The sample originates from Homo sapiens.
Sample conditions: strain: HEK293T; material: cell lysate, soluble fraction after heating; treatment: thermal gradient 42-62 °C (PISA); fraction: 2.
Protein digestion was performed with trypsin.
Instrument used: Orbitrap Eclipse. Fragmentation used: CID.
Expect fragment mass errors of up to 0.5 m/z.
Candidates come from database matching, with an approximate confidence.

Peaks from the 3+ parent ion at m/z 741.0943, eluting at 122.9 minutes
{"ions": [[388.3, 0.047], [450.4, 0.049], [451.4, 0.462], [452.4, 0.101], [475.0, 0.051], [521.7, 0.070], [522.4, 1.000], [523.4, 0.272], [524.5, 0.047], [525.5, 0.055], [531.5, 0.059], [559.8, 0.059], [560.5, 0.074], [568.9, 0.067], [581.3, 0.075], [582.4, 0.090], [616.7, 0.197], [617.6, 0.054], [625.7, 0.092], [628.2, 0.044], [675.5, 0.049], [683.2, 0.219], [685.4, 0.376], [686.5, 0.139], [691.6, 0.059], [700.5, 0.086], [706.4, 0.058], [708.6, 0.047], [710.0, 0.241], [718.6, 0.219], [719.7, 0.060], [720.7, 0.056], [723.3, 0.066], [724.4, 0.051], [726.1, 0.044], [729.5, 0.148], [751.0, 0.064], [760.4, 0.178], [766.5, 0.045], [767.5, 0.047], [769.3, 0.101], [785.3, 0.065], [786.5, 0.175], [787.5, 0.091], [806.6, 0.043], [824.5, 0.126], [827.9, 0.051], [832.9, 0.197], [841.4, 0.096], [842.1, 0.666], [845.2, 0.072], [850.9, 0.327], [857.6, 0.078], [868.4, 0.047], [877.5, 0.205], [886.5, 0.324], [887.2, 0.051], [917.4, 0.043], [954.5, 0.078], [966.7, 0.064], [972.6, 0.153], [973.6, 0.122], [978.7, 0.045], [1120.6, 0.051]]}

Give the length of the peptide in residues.
15 residues in total.

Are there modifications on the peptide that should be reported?
Yes. On the peptide: a TMTpro tag on K3 and a TMTpro tag on K15.

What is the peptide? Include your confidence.
ALK[TMTpro]DFVASIDATYAK[TMTpro]
Certainty: firm
Other contenders: none close

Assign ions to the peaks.
451.4 y1
452.4 y1 isotope
522.4 y2
523.4 y2 isotope
525.5 b7++
568.9 b8++
625.7 b9++
683.2 b10++
685.4 y3
686.5 y3 isotope
718.6 b11++
769.3 b12++
786.5 y4
787.5 y4 isotope
841.4 b13-H2O++
850.9 b13++
857.6 y5
886.5 b14++
954.5 y6-H2O
972.6 y6
978.7 b6

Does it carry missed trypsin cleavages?
1 found, after K3.

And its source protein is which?
DNA replication licensing factor MCM3 (MCM3, P25205), residues 79 to 93.

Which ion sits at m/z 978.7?
That peak, m/z 978.7, is b6: the first 6 residues (ALKDFV), charge 1+.